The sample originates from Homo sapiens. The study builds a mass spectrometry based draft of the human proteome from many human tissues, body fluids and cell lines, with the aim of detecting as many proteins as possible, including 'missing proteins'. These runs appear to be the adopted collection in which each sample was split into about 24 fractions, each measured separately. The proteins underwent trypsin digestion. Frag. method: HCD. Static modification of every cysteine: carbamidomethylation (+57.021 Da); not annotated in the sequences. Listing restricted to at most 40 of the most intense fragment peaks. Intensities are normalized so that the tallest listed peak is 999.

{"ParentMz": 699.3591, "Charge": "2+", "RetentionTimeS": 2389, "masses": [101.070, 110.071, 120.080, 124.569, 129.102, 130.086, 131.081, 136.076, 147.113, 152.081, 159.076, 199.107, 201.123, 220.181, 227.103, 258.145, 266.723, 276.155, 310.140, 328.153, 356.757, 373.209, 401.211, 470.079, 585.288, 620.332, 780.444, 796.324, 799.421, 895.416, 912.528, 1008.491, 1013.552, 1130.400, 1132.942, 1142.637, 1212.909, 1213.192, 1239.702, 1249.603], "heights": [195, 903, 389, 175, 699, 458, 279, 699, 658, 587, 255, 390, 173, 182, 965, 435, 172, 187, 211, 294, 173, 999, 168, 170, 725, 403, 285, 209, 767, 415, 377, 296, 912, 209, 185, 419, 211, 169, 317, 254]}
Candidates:
* SAPETLTLPDPEK | secure
Modified residues: none; Formula: C61H100N14O23; Monoisotopic mass: 1396.7086 Da; Mass error: -3.5 ppm; Matched intensity: 46%; Bond coverage: 7 of 12; Protein match: Cytoplasmic phosphatidylinositol transfer protein 1 (PITPNC1, Q9UKF7); Observed mass: 1396.704 Da; Stretches of unproven order: S1-A2, P3-E4, T5-L6, T7-L8, P9-D10
Assignments:
- y1-18, 129.102
- y1-17, 130.086
- a2, 131.081
- y1, 147.113
- b2, 159.076
- y2-18, 258.145
- y2, 276.155
- internal PDP, 310.140
- internal PET, 328.153
- y3, 373.209
- y5, 585.288
- y11^2+, 620.332
- y7, 799.421
- y9, 1013.552